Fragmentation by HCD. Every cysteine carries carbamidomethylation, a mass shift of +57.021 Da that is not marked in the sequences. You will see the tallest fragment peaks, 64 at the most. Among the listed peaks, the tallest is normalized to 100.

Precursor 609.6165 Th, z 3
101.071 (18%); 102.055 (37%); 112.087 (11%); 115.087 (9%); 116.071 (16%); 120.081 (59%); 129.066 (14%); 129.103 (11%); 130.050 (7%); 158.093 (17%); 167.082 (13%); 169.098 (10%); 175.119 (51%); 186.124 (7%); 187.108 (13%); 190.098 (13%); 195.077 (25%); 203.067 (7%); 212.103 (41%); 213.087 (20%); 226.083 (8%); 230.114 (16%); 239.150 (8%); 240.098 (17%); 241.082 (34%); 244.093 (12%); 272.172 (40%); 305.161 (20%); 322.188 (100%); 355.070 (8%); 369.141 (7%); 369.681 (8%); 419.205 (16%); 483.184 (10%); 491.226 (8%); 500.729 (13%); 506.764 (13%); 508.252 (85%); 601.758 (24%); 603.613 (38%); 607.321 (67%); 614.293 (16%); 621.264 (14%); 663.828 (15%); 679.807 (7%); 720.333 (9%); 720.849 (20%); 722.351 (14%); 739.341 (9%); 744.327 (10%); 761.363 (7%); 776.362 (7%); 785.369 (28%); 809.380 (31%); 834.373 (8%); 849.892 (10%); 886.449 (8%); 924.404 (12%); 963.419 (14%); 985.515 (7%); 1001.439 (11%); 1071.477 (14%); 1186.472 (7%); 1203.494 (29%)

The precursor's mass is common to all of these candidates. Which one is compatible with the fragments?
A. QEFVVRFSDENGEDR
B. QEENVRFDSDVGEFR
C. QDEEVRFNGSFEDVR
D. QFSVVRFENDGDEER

B.

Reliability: 0.99
Fragment assignments:
101.071,a1
102.055,imm E
112.087,imm R-17
120.081,imm F
158.093,y1-17
175.119,y1
203.067,int. DS
226.083,int. EN-18
230.114,a2
240.098,b2-18
241.082,b2-17
244.093,int. EN
305.161,y2-17
322.188,y2
369.141,b3-18
369.681,b6-18(2+)
419.205,int. RFD
483.184,b4-18
491.226,y4-17
500.729,b8-18(2+)
508.252,y4
601.758,b10-18(2+)
603.613,precursor-18(3+)
607.321,y5
614.293,y10(2+)
663.828,y11(2+)
679.807,b12-18(2+)
720.849,y12(2+)
722.351,y6
739.341,b6-17
744.327,b13-18(2+)
776.362,y13-18(2+)
785.369,y13(2+)
809.380,y7
849.892,y14(2+)
924.404,y8
1001.439,b8-17
1071.477,y9
1203.494,b10-17